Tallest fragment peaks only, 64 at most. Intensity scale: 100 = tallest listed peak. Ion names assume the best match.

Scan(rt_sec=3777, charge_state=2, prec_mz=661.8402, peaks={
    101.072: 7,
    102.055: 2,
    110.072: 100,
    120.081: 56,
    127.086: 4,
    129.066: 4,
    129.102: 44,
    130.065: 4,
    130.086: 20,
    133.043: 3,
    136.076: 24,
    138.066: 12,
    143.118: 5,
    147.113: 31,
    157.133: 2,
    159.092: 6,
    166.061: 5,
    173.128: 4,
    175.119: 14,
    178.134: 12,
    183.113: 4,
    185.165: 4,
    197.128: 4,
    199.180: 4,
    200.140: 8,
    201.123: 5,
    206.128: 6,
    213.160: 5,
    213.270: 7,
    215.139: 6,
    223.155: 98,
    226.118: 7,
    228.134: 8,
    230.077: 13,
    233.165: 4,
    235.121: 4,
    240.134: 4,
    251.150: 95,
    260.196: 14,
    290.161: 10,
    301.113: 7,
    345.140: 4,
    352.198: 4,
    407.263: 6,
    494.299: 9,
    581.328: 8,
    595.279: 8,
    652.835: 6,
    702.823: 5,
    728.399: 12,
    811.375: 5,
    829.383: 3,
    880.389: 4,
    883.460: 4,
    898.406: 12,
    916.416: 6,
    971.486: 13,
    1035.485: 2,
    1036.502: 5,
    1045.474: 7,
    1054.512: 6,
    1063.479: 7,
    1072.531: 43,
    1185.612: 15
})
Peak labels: 147.11 [y1 +K], 260.20 [y2 +L], 407.26 [y3 +F], 494.30 [y4 +S], 581.33 [y5 +S], 728.40 [y6 +F], 971.49 [y9 +GAD], 1072.53 [y10 +T], 1185.61 [y11 +L], 251.15 [b2 +HL], 352.20 [b3 +T], 595.28 [b6 +GAD], 829.38 [b8 +FS], 916.42 [b9 +S], 1063.48 [b10 +F], 129.10 [y1-H2O], 130.09 [y1-NH3], 1054.51 [y10-H2O], 811.38 [b8-H2O], 898.41 [b9-H2O], 1045.47 [b10-H2O], 223.16 [a2], 1035.49 [a10], 652.84 [prec-H2O^2], 101.07 [int GA-CO], 129.07 [int GA], 197.13 [int LT-H2O], 215.14 [int LT], 345.14 [int TGAD], 110.07 [immonium H], 120.08 [immonium F]
Interpretation: HLTGADFSSFLK, 99%
Molecular formula: C61H91N15O18
Precursor error: -0.6 ppm
Bond coverage: 9 of 11
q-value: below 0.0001
From protein: Thioredoxin domain-containing protein (DPMN_031692, A0A9D4M3L0)
Location: 650-661
Neutral mass: 1321.666 Da
Residues the ladder does not order: G4-D6

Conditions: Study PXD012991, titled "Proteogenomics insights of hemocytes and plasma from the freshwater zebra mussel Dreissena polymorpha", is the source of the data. Derived from Dreissena polymorpha. enzyme=trypsin. Recorded on Q Exactive.